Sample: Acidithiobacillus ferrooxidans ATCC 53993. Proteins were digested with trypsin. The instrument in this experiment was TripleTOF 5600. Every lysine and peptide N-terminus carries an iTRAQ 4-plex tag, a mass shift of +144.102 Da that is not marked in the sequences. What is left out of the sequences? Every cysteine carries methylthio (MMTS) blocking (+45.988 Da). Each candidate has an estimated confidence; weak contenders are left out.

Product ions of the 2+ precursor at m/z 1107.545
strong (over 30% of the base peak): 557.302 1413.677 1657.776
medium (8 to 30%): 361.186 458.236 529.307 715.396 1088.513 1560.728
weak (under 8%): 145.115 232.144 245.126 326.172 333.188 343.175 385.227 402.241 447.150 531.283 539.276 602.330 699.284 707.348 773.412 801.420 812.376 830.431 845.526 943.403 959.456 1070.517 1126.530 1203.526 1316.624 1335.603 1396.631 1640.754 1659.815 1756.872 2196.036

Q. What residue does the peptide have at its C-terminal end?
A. Arginine, written R.

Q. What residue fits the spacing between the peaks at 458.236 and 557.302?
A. Spacing 99.066 -> valine (V), residue mass 99.068.

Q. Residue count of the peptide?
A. The peptide is 18 residues long.

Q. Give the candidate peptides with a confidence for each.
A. {"SEPVPFPLDEEDIAENLR": 0.99}

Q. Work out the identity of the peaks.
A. 232.144 = b1, 245.126 = internal PF, 333.188 = a2, 343.175 = b2-H2O, 361.186 = b2, 385.227 = y3-NH3, 402.241 = y3, 458.236 = b3, 529.307 = a4, 531.283 = y4, 557.302 = b4, 602.330 = y5, 707.348 = y12 2+, 715.396 = y6, 801.420 = b6, 830.431 = y7, 959.456 = y8, 1070.517 = y9-H2O, 1088.513 = y9, 1203.526 = y10, 1316.624 = y11, 1396.631 = y12-NH3, 1413.677 = y12, 1560.728 = y13, 1640.754 = y14-NH3, 1657.776 = y14, 1756.872 = y15

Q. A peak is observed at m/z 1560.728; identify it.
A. The annotation at m/z 1560.728 is y13, which stands for the last 13 residues (FPLDEEDIAENLR), charge 1+.

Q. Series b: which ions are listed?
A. b1, b2, b3, b4 and b6.